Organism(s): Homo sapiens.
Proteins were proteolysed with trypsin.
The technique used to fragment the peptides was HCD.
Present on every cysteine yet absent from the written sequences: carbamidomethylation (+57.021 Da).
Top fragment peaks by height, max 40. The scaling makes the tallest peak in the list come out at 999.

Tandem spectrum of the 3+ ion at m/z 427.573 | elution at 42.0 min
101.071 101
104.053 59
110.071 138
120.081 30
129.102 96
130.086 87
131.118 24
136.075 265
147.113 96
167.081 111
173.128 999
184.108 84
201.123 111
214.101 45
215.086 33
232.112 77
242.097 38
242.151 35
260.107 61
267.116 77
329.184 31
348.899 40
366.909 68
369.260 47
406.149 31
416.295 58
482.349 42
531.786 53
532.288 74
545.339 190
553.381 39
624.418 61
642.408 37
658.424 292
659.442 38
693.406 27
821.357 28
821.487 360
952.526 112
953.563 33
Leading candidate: SLQMYLERLK (confidence 99%)
Mods: none | Bond coverage: 7 of 9 | Source protein: Enoyl-CoA delta isomerase 1, mitochondrial (ECI1, P42126) | Residues: 289-298 | Taxon: Homo sapiens | Stretches of unproven order: S1-L2, R8-L9
Marked peaks:
* 147.113 = y1
* 416.295 = y3
* 545.339 = y4
* 658.424 = y5
* 821.487 = y6
* 952.526 = y7
* 201.123 = b2
* 329.184 = b3
* 129.102 = y1-H2O
* 130.086 = y1-NH3
* 531.786 = y8-H2O++
* 532.288 = y8-NH3++
* 173.128 = a2
* 232.112 = internal QM-CO
* 242.151 = internal LQ
* 260.107 = internal QM
* 101.071 = immonium Q
* 104.053 = immonium M
* 136.075 = immonium Y